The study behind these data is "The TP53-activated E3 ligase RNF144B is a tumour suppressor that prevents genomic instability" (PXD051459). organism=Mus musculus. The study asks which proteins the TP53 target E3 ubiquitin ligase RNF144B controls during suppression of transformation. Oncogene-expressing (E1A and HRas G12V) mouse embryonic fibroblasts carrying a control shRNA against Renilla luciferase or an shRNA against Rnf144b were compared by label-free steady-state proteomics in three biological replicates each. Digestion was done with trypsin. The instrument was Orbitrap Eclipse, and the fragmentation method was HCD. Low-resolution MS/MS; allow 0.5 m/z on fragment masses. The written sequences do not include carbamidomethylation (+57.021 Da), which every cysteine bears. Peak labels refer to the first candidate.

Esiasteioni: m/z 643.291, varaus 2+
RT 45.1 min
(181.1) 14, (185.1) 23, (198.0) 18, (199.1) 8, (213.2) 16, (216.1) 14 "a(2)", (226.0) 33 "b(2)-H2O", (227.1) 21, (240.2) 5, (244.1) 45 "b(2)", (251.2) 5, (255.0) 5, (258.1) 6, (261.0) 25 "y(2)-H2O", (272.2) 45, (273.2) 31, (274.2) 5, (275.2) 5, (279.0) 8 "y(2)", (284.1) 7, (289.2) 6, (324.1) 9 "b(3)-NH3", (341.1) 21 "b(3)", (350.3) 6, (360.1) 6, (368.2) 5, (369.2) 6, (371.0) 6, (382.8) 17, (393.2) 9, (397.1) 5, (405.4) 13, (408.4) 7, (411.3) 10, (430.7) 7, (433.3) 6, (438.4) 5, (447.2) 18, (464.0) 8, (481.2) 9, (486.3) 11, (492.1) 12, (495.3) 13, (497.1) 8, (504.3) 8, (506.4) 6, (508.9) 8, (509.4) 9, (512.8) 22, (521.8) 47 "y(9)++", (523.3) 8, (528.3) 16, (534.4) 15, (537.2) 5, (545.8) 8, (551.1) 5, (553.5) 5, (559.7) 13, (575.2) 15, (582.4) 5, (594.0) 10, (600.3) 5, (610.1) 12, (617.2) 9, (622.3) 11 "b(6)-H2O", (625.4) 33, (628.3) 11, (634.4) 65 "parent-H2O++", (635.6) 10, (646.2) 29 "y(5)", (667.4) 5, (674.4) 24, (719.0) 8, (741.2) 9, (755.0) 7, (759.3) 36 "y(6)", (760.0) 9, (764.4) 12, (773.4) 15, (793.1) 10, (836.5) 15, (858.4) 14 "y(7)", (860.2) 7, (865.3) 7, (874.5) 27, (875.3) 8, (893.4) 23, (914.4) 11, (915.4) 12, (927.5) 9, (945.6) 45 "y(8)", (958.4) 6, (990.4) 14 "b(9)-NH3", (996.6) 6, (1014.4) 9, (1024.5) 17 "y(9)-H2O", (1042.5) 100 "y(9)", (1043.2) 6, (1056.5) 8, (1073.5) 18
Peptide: QDPSVLHTEEM
Certainty: firm
Modified residues: none
Formula: C53H84N14O21S
Theoretical neutral mass: 1284.5656 Da
Taxon: Mus musculus
Observed mass: 1284.567 Da
Termini: one end was not made by the enzyme